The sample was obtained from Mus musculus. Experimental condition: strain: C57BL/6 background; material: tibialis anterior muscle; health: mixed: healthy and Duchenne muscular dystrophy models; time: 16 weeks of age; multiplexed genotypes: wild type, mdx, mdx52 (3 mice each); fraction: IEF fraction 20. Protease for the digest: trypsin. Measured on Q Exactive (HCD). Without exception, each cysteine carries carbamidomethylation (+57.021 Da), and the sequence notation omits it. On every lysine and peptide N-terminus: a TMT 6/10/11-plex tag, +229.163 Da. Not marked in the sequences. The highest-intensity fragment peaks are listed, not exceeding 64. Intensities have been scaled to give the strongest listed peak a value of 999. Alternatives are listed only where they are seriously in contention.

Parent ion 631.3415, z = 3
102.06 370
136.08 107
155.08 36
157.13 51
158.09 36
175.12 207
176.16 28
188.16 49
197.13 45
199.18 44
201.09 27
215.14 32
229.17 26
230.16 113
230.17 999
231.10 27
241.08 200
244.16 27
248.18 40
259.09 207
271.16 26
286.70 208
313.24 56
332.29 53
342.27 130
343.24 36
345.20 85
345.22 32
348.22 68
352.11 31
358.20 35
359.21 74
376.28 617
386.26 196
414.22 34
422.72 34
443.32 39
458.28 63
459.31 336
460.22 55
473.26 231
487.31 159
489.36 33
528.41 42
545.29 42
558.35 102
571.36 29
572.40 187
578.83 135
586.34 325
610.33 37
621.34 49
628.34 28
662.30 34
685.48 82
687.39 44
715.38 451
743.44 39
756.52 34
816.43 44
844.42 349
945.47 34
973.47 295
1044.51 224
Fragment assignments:
- b1+, 359.21
- b2+, 473.26
- b3+, 586.34
- b4+, 715.38
- b5+, 844.42
- b6+, 973.47
- b7+, 1044.51
- a3+, 558.35
- a4+, 687.39
- a5+, 816.43
- a6+, 945.47
- imm E, 102.06
- intact tag, 230.17
Top hit: ENLEEEAIIMKD [confident]
Modified residues: only the fixed ones
Calculated mass: 1891.0014 Da
Error: +0.7 ppm
Matched intensity: 45%
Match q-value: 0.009
Species: Mus musculus
Observed mass: 1891.003 Da
Cleavage: one end was not made by the enzyme